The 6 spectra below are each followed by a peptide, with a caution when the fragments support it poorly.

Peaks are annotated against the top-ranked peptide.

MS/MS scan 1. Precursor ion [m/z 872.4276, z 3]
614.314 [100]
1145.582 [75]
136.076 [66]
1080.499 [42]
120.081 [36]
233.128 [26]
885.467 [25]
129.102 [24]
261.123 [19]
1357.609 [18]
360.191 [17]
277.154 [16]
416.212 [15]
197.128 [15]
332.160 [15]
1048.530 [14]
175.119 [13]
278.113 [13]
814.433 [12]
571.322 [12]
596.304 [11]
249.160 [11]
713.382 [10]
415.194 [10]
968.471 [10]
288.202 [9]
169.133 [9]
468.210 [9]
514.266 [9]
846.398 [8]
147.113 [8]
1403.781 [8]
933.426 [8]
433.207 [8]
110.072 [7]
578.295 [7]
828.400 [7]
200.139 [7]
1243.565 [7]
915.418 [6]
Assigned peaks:
ion	m/z
y1	147.113
y4	416.212
y6	614.314
y7	713.382
y8	814.433
y9	885.467
y10	1048.530
y11	1145.582
b8	846.398
b9	933.426
b10	1080.499
b11	1243.565
b12	1357.609
y1-H2O	129.102
y6-H2O	596.304
b8-NH3²⁺	415.194
b9-H2O	915.418
internal VP-CO	169.133
internal VP	197.128
internal PY-CO	233.128
internal LY-CO	249.160
internal PY	261.123
internal LY	277.154
internal YN	278.113
internal PYA	332.160
internal PYAT	433.207
internal PTGPD	468.210
imm(F)	120.081
imm(Y)	136.076
Proposed peptides:
1) KDPDGGLYSFYNIPYATVPTGPDK - confident
Formula: C121H175N27O38
Matched intensity: 86%
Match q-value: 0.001
Measured neutral mass: 2614.261 Da

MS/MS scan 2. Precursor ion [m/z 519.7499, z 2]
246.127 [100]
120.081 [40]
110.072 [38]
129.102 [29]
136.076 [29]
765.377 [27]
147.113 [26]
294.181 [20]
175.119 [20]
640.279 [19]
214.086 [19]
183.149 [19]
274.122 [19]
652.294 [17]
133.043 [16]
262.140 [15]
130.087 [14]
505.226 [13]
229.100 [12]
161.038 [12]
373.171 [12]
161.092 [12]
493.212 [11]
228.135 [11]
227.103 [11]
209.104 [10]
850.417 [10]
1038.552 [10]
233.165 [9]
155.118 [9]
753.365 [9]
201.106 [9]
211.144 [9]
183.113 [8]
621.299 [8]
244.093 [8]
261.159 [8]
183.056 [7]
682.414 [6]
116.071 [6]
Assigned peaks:
ion	m/z
y1	147.113
y2	262.140
y4	505.226
y5	652.294
y6	765.377
b2	274.122
y1-H2O	129.102
y1-NH3	130.087
y3-H2O	373.171
a1	133.043
a2	246.127
internal LF-CO	233.165
internal NE	244.093
internal LF	261.159
imm(F)	120.081
Proposed peptides:
1) C[Carbamidomethyl]ILFNEDK - confident
Formula: C45H71N11O15S
Matched intensity: 51%
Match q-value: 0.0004
Measured neutral mass: 1037.485 Da

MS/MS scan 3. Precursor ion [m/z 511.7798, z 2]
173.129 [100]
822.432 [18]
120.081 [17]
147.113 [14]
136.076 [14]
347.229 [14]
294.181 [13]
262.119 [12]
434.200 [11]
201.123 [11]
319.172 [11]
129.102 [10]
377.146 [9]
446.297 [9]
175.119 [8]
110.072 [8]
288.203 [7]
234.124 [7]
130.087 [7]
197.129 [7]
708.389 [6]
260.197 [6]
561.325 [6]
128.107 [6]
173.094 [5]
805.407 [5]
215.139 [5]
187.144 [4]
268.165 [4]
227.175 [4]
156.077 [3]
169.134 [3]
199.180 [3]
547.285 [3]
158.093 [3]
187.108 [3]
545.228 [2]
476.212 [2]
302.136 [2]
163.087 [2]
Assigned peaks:
ion	m/z
y1	147.113
y2	260.197
y3	347.229
y4	446.297
y5	561.325
y6	708.389
y7	822.432
b2	201.123
y1-H2O	129.102
y1-NH3	130.087
y4-NH3²⁺	215.139
y7-NH3	805.407
a2	173.129
internal VS	187.108
internal NF-CO	234.124
internal NF	262.119
internal DVS	302.136
internal NFD	377.146
internal NFDV	476.212
imm(F)	120.081
Proposed peptides:
1) SINFDVSLK - confident
Formula: C46H75N11O15
Matched intensity: 69%
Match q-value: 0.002
Measured neutral mass: 1021.545 Da

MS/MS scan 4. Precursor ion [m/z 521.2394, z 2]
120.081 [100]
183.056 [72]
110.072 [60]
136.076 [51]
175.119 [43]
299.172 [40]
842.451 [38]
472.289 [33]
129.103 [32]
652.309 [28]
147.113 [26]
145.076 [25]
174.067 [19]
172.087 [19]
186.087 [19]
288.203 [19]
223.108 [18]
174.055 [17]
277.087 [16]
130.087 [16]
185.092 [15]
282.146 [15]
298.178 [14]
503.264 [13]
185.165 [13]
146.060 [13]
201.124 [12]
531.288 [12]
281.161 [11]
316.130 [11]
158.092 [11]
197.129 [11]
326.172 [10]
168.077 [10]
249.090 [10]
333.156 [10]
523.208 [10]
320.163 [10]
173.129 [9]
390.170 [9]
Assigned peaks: none
Proposed peptides: no peptide assigned
Measured neutral mass: 1040.464 Da

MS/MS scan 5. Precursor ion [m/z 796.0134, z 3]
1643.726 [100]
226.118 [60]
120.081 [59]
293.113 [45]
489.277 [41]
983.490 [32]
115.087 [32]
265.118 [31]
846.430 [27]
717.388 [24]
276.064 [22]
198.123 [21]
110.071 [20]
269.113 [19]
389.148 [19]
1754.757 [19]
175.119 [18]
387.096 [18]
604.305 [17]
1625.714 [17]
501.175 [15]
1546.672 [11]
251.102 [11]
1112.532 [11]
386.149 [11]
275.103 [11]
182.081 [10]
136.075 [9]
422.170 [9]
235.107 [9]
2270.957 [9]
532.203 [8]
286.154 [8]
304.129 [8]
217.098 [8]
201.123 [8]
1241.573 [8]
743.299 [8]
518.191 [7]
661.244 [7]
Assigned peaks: none
Proposed peptides: unassigned
Measured neutral mass: 2385.018 Da

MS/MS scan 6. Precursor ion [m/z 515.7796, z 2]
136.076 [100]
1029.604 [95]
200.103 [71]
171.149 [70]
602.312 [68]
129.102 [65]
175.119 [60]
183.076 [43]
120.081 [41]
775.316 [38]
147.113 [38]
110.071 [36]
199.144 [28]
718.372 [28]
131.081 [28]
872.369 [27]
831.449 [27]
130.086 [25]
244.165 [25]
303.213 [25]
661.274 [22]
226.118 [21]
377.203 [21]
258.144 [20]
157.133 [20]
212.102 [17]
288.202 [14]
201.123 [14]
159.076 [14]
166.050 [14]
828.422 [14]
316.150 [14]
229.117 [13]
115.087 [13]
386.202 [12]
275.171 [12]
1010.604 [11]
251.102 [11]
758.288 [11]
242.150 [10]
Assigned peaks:
ion	m/z
y1	147.113
y2	275.171
y6	718.372
y7	831.449
b2	200.103
y1-H2O	129.102
y1-NH3	130.086
y2-NH3	258.144
y3-NH3	386.202
b2-NH3	183.076
internal ISD	316.150
Proposed peptides:
1) AQISDLQQK - fairly confident
Formula: C43H75N13O16
Matched intensity: 29%
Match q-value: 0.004
Measured neutral mass: 1029.545 Da

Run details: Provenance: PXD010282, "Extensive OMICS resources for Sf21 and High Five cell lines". The study covers Spodoptera frugiperda and Trichoplusia ni. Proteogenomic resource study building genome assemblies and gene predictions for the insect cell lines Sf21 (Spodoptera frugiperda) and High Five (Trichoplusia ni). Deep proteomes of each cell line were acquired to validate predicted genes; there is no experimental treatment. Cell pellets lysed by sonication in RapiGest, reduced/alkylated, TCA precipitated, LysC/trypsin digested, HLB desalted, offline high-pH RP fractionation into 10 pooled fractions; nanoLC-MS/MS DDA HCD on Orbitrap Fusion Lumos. Proteolysis was carried out with trypsin. Fragments with a clear isotope pattern were recalculated as singly charged ions.